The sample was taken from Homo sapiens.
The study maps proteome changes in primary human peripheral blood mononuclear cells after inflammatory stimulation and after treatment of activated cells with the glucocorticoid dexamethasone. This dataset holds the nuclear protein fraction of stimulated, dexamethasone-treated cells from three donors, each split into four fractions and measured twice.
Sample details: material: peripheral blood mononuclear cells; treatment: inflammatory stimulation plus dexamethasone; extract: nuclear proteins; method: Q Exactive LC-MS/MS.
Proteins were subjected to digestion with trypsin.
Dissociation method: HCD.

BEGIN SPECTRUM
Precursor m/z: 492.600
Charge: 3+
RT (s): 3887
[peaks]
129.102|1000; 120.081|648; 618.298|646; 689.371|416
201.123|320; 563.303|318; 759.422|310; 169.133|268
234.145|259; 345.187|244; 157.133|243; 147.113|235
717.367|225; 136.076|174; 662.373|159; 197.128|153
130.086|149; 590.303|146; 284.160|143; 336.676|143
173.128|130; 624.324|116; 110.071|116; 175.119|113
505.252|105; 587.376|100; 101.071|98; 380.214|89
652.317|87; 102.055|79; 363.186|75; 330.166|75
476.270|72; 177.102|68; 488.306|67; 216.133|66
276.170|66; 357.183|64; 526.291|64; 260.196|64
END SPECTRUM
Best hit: AERFNVPVSLESK (99%)
Elemental formula: C65H106N18O21; Calculated mass: 1474.7780 Da; Share of listed intensity explained: 76%; Backbone bonds with an ion: 9 of 12; Protein: SAP domain-containing ribonucleoprotein (SARNP, P82979); Location: 107-119; Species: Homo sapiens; Neutral mass: 1474.778 Da; Residues whose order the peaks leave open: A1-R3, F4-N5
Fragment ions: {"102.055": "imm. E", "120.081": "imm. F", "129.102": "y1-H2O", "130.086": "y1-NH3", "147.113": "y1", "169.133": "VP-CO internal", "173.128": "SL-CO internal", "197.128": "VP internal", "201.123": "SL internal", "216.133": "y2-H2O", "234.145": "y2", "284.160": "PVS internal", "330.166": "SLE internal", "357.183": "b3", "363.186": "y3", "380.214": "y7^2", "476.270": "y4", "563.303": "y5", "590.303": "a5", "618.298": "b5", "662.373": "y6", "689.371": "a6", "717.367": "b6", "759.422": "y7"}